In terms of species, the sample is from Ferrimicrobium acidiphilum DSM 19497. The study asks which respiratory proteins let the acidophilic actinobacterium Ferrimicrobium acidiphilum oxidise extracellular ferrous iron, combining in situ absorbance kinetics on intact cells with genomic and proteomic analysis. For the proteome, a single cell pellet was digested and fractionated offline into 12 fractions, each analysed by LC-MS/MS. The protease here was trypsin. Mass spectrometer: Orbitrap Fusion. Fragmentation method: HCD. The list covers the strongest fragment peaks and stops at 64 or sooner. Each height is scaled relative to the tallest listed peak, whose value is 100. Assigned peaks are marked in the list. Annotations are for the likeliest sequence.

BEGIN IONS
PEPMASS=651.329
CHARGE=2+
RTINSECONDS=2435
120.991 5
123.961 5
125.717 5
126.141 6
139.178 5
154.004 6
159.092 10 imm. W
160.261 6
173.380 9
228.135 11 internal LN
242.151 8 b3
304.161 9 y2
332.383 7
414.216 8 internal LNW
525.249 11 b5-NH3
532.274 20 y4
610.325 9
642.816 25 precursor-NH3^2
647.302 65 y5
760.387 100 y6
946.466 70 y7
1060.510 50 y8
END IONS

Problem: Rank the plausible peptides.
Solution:
- GALNWLDDIER (0.99)

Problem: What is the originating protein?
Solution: Ubiquinone biosynthesis O-methyltransferase (ubiG2, A0A0D8FUY8), residues 126 to 136.

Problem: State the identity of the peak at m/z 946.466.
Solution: The ion y7 accounts for m/z 946.466: the last 7 residues (WLDDIER), charge 1+.

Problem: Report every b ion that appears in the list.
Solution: b3.